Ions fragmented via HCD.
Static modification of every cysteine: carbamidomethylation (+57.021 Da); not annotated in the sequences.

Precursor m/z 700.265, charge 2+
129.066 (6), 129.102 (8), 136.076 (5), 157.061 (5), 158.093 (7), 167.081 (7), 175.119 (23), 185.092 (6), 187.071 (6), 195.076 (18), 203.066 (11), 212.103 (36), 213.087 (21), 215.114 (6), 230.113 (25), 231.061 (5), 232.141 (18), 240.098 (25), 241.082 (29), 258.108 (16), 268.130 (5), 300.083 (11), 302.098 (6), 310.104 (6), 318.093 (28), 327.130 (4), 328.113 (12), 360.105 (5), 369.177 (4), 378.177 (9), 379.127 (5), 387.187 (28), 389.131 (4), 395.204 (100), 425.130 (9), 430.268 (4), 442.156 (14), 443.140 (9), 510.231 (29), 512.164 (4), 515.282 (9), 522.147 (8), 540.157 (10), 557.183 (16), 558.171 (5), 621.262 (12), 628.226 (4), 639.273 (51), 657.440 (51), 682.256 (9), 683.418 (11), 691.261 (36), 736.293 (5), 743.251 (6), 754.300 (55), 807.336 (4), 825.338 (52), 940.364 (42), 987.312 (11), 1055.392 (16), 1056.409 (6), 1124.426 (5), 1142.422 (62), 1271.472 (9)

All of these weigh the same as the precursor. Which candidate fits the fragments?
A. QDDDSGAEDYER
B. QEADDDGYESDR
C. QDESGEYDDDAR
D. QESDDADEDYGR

Candidate D: QESDDADEDYGR. Matches (b and y ions) = 2 for A, 4 for B, 4 for C and 12 for D.

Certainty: confident
Fragment ions: y1 (175.119), y2 (232.141), y3 (395.204), y4 (510.231), y5 (639.273), y6 (754.300), y7 (825.338), y8 (940.364), y9 (1055.392), y10 (1142.422), y11 (1271.472), b2 (258.108), y1-NH3 (158.093), y2-NH3 (215.114), y3-NH3 (378.177), y5-H2O (621.262), y6-H2O (736.293), b2-H2O (240.098), b2-NH3 (241.082), b3-H2O (327.130), b3-NH3 (328.113), b4-H2O (442.156), b4-NH3 (443.140), b5-H2O (557.183), b5-NH3 (558.171), b6-H2O (628.226), b7-H2O (743.251), b9-H2O (987.312), a2 (230.113), p-H2O++ (691.261), internal DA (187.071), internal SD (203.066), internal DD (231.061), internal SDD-H2O (300.083), internal DDA (302.098), internal SDD (318.093), internal DED (360.105), internal SDDA (389.131), immonium Y (136.076)